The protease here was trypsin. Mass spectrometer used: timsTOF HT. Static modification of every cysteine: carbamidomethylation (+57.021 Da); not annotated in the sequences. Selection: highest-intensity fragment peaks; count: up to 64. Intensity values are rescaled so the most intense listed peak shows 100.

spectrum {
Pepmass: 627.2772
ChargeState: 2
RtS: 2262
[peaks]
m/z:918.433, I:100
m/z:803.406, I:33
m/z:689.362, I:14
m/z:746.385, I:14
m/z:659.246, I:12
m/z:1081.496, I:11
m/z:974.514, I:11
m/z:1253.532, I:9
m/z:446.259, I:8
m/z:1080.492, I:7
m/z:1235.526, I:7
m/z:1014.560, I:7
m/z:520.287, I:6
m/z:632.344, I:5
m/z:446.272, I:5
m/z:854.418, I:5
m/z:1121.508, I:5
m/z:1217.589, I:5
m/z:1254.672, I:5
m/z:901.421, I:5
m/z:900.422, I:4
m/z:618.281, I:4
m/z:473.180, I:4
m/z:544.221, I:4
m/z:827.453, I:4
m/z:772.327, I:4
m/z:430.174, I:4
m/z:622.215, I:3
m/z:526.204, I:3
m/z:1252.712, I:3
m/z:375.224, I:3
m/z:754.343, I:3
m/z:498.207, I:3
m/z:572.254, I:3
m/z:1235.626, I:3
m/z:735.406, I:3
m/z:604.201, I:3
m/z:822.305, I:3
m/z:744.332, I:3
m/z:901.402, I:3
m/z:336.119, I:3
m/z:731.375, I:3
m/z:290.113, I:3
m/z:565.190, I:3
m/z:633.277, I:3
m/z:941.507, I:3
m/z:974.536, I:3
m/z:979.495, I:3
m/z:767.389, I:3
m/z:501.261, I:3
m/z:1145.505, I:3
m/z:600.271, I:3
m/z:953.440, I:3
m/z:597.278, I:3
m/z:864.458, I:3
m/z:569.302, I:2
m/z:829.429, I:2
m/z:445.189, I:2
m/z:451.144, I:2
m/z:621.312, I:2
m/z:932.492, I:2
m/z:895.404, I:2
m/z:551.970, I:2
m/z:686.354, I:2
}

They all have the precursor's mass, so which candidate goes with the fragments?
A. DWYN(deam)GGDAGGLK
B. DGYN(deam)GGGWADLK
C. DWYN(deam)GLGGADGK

B. The counts of b and y ions that match are 0 for A, 12 for B and 0 for C.

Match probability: 0.99
Peak identities:
ion	m/z
b3	336.119
y3	375.224
internal GWAD	430.174
y4	446.259
b4	451.144
b6	565.190
b7-18	604.201
b7	622.215
y5	632.344
y6	689.362
y7	746.385
y8	803.406
y9-18	900.422
y9-17	901.402
y9-18 isotope	901.421
y9	918.433
y10	1081.496